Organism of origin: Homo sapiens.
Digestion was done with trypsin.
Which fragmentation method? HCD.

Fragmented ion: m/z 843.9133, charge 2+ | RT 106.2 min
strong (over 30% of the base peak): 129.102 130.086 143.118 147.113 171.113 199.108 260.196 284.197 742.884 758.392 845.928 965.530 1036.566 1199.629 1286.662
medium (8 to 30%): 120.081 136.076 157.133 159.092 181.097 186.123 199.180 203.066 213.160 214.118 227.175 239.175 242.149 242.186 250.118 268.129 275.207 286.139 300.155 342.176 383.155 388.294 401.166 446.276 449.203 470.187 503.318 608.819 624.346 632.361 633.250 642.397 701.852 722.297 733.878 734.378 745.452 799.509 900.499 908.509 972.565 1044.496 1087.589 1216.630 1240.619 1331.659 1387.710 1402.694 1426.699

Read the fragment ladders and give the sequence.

In neutral form, the 2+ precursor at m/z 843.9133 has a mass of 1685.812 Da.

y ladder, read from the C-terminal end, beginning with water plus a proton (19.018):
y1 147.113: +128.095 = K
y2 275.207: +128.094 = K
y3 388.294: +113.087 = L/I
y4 503.318: +115.024 = D
y5 632.361: +129.043 = E
y6 745.452: +113.091 = L/I
y7 908.509: +163.057 = Y
y8 965.530: +57.021 = G
y9 1036.566: +71.036 = A
y10 1199.629: +163.063 = Y
y11 1286.662: +87.033 = S
y12 1387.710: +101.048 = T
From the final y ion to the whole peptide (MH+): 299.11 = a gap, left open

b ladder as read from the N-terminus, with a proton (1.007) as the base:
b2 203.066: +202.059 = maybe A + M, or D + S; order not shown
b4 401.166: +198.100 = maybe P + T; order not shown
b ion 722.297: +321.131 = a gap, left open

Joining the ladders at b 203.066 and y 1387.710: 97.05 = P

So far the sequence reads [202.059]PTSYAGYLEDLKK, with masses in place of the unread parts. Read L as L or I.

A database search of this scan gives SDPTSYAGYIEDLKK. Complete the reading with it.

202.059 = SD (calculated 202.059)
Calculated mass 1685.815 Da; observed 1685.812 Da.

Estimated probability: 99%
What each peak is: 147.11 [y1], 275.21 [y2], 388.29 [y3], 503.32 [y4], 632.36 [y5], 745.45 [y6], 908.51 [y7], 965.53 [y8], 1036.57 [y9], 1199.63 [y10], 1286.66 [y11], 1387.71 [y12], 742.88 [y13++], 203.07 [b2], 401.17 [b4], 722.30 [b7], 129.10 [y1-H2O], 130.09 [y1-NH3], 733.88 [y13-H2O++], 734.38 [y13-NH3++], 383.16 [b4-H2O], 470.19 [b5-H2O], 633.25 [b6-H2O], 268.13 [internal-PTS-H2O], 286.14 [internal-PTS], 449.20 [internal-PTSY], 136.08 [immonium Y]
Probable co-eluting peptide: GILADEDSSRPVWLK, 2+, precursor 843.45. Ions: 171.11 [b2], 260.20 [y2], 284.20 [b3], 446.28 [y3], 642.40 [y5], 972.57 [y8], 1044.50 [b10], 1087.59 [y9], 1216.63 [y10], 1240.62 [b12], 1331.66 [y11], 1402.69 [y12], 1426.70 [b13]